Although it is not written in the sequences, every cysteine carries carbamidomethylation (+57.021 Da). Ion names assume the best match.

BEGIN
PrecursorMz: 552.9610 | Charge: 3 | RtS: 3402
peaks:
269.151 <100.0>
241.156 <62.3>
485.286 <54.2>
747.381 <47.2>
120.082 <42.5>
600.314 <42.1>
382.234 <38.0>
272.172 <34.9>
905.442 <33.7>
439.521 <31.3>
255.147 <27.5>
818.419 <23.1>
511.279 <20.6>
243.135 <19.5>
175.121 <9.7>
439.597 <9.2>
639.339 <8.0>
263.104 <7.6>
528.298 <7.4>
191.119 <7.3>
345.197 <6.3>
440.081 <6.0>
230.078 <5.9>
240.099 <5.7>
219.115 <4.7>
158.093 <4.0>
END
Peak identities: 269.15 b2, 241.16 a2, 485.29 y4, 747.38 y6, 120.08 imm(F), 600.31 y5, 382.23 b3, 272.17 y2, 905.44 y8, 255.15 y2-17, 818.42 y7, 511.28 b4, 243.14 int(LE), 175.12 y1, 639.34 b5, 263.10 int(FD), 191.12 int(AF-28), 230.08 int(DN), 219.12 int(AF), 158.09 y1-17
Leading candidate: [Delta:H(2)C(2)]-ELLEQISAFDNVPR
Certainty: 90%
Calculated mass: 1655.8519 Da
Precursor error: +5.6 ppm
Protein: Cell growth-regulating nucleolar protein (LYAR, Q9NX58)
Protein positions: 96-109
Protein's organism: Homo sapiens
Precursor neutral mass: 1655.861 Da
Order taken from the database: E1-L2, N11-V12

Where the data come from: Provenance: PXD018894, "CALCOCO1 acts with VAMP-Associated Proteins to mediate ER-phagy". This sample is of Homo sapiens origin. The digesting enzyme was trypsin. Data were collected with HCD fragmentation on Q Exactive.